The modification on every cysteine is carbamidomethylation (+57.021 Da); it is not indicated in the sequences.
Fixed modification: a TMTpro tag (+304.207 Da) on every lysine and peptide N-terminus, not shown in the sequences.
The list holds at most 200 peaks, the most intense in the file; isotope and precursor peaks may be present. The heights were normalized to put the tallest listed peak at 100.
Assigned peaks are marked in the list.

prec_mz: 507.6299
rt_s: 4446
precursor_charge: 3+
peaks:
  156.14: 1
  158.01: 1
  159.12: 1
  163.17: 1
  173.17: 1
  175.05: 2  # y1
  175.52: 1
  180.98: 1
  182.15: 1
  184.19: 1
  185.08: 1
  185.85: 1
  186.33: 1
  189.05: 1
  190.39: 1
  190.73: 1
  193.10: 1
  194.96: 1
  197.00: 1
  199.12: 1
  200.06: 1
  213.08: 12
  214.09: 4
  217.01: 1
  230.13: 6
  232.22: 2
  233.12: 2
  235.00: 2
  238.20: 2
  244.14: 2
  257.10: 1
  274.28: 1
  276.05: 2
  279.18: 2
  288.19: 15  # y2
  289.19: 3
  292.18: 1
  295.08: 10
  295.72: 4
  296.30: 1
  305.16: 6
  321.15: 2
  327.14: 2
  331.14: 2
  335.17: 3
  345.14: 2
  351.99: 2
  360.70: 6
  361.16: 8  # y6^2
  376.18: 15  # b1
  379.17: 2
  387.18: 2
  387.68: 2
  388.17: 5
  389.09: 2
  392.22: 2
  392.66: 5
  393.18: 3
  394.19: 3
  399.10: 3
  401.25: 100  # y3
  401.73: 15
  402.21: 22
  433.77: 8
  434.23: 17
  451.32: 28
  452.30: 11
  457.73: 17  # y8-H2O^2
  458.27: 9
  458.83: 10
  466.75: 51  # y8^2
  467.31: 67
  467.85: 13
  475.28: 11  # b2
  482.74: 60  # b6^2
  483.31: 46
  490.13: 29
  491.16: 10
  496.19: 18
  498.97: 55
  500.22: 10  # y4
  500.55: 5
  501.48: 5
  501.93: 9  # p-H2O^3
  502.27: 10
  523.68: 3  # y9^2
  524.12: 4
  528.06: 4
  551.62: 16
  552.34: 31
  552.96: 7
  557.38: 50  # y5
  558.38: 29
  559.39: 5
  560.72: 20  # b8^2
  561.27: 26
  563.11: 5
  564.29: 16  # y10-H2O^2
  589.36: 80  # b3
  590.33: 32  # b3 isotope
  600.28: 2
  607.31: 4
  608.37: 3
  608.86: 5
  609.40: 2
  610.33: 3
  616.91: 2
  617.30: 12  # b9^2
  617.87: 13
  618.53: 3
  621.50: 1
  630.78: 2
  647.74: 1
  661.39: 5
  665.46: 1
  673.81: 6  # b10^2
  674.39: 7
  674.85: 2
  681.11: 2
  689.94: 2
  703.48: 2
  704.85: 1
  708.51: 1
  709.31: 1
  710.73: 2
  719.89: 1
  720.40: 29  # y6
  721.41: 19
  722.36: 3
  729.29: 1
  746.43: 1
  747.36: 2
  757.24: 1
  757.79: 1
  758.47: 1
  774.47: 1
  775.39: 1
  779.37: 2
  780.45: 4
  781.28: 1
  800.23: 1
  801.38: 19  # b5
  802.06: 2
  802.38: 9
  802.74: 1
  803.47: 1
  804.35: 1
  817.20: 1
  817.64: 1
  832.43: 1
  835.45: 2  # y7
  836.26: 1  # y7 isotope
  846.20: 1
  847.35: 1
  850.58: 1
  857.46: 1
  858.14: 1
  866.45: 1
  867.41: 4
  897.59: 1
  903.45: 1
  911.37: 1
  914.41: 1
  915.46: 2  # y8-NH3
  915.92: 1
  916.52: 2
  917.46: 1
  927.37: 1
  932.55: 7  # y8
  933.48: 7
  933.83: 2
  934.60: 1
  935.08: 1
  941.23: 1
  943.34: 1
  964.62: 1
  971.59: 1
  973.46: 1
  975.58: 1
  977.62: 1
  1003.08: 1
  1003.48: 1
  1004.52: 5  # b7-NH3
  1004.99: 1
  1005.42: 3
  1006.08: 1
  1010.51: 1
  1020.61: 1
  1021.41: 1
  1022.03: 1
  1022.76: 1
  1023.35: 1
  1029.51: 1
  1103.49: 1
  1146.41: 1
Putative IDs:
1. AVNPDYGVLLR 99%
Calculated mass: 1519.8683 Da | Mass error: -0.3 ppm | Backbone bonds with an ion: 10 of 10 | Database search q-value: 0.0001 | Source protein: Putative secreted protein (KY5_6592c, A0A291QIJ2) | Residues: 297-307 | Species: Streptomyces formicae | Order not shown by the fragments: none

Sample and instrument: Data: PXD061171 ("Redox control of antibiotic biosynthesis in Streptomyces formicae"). Source species: Streptomyces formicae. Sample details: material: whole-cell biomass; medium: SFM agar; time: 5 days growth. enzyme=trypsin. Instrument and fragmentation method: Orbitrap Eclipse, CID. Fragment tolerance: 0.5 m/z.